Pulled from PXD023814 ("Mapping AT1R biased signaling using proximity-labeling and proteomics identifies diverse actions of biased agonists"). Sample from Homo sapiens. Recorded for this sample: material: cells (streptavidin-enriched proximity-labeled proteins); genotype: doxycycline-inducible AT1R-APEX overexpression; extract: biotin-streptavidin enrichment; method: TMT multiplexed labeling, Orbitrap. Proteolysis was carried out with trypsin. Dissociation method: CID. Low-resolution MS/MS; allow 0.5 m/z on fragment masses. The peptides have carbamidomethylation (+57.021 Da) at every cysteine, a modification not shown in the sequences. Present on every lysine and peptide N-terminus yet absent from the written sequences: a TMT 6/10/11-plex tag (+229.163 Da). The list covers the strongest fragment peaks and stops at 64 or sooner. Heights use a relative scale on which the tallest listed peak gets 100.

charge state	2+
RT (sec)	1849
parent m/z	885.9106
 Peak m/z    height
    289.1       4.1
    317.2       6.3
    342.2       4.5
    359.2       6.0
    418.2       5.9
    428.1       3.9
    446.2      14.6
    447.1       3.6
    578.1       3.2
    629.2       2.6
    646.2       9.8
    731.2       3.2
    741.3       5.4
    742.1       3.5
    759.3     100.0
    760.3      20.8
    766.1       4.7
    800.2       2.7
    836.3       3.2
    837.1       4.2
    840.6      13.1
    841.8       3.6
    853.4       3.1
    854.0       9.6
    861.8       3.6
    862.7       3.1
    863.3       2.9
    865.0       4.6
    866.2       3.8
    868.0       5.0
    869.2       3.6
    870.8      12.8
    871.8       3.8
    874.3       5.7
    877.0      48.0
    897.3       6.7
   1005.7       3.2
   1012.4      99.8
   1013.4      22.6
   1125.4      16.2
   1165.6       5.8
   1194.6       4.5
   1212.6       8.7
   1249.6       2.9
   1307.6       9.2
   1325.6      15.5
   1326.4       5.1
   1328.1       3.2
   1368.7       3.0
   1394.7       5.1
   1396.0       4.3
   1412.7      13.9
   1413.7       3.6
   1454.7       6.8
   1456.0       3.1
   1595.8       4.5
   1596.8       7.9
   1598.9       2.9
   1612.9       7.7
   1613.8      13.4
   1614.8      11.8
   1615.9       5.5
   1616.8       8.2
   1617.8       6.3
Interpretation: SECCMDISLSPSR (99%)
Mods: only the fixed ones
Calculated mass: 1769.7949 Da
Error: +6.6 ppm
Share of listed intensity explained: 69%
Cleavages seen: 8 of 12
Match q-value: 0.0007
Species: Homo sapiens
What each peak is: 317.2 = b1 | 342.2 = y3-NH3 | 359.2 = y3 | 418.2 = a2 | 446.2 = y4 or b2 | 646.2 = y6 | 741.3 = y7-H2O | 759.3 = y7 | 760.3 = y7 isotope | 877.0 = precursor-H2O++ | 897.3 = b5 | 1012.4 = b6 | 1013.4 = b6 isotope | 1125.4 = b7 | 1165.6 = y10 | 1194.6 = b8-H2O | 1212.6 = b8 | 1307.6 = b9-H2O or y11-H2O | 1325.6 = y11 or b9 | 1394.7 = b10-H2O | 1412.7 = b10 | 1413.7 = b10 isotope | 1454.7 = y12 | 1596.8 = b12